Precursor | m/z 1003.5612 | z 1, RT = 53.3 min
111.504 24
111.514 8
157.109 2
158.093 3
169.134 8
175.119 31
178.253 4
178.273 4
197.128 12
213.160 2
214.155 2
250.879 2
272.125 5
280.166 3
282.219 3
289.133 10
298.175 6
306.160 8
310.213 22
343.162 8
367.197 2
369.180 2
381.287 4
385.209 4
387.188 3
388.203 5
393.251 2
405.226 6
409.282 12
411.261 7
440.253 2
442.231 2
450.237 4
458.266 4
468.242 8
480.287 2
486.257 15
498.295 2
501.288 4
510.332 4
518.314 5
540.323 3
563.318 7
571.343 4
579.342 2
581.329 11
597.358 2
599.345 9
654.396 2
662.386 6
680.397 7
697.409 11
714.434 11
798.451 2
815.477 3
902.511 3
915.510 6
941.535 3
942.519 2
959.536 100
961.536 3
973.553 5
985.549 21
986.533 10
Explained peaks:
175.119	y1
310.213	PVI internal
985.549	precursor-H2O
486.257	b5
409.282	PVIV internal
714.434	y6
581.329	b6-H2O
697.409	y6-NH3
986.533	precursor-NH3
599.345	b6
468.242	b5-H2O
306.160	y2
680.397	b7-H2O
411.261	TPVI internal
405.226	y3
298.175	TPV internal
518.314	y4
501.288	y4-NH3
571.343	a6
385.209	STPV internal
815.477	y7
902.511	y8
280.166	TPV-H2O internal
540.323	PVIVM internal
387.188	b4
369.180	b4-H2O
798.451	y7-NH3
157.109	y1-H2O
Rank 1: TSTPVIVMR
Probability correct: 99%
Next best: nothing close
Formula: C43H78N12O13S
Calculated mass: 1002.5532 Da
Precursor error: +0.7 ppm
Intensity explained: 47%
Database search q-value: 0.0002
Source protein: PAS domain-containing serine/threonine-protein kinase (PASK, Q96RG2)
Location: 872-880
Protein's organism: Homo sapiens

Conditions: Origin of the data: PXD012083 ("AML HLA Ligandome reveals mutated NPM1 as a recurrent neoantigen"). Sample organism: Homo sapiens. Digestion protocol: none (no protease). Fragmented using HCD.